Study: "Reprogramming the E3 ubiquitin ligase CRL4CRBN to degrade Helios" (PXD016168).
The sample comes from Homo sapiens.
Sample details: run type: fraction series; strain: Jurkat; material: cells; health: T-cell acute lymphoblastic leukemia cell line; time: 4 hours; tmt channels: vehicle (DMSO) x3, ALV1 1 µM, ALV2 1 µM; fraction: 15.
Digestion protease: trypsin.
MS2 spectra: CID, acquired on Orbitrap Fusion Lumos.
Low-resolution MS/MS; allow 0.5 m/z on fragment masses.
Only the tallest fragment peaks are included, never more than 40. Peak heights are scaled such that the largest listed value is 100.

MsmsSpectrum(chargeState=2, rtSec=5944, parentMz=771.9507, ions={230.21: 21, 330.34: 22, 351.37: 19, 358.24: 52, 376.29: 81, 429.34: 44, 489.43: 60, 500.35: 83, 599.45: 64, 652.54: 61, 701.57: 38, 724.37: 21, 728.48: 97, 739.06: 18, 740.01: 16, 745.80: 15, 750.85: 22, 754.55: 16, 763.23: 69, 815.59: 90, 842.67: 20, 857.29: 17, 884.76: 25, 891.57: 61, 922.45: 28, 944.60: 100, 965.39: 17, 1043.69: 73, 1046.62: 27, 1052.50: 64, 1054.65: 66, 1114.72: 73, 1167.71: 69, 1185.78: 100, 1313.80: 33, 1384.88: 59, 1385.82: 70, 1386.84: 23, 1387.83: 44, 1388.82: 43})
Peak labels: 330.34 is a1, 358.24 is b1, 376.29 is y1, 429.34 is b2, 489.43 is y2, 500.35 is b3, 599.45 is b4, 652.54 is y3, 728.48 is b5, 763.23 is parent-H2O++, 815.59 is y4, 891.57 is b6, 944.60 is y5, 1043.69 is y6, 1054.65 is b7, 1114.72 is y7, 1167.71 is b8, 1185.78 is y8
Top hit: [+229.1629]-QAAVEYYIK[+229.1629]
Probability correct: 99%
Chemical formula: C67[13C]8H117N13[15N]2O19 | Theoretical neutral mass: 1541.8859 Da | Precursor error: +0.6 ppm | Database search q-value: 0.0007 | Species: Homo sapiens | Cleavage: one end was not made by the enzyme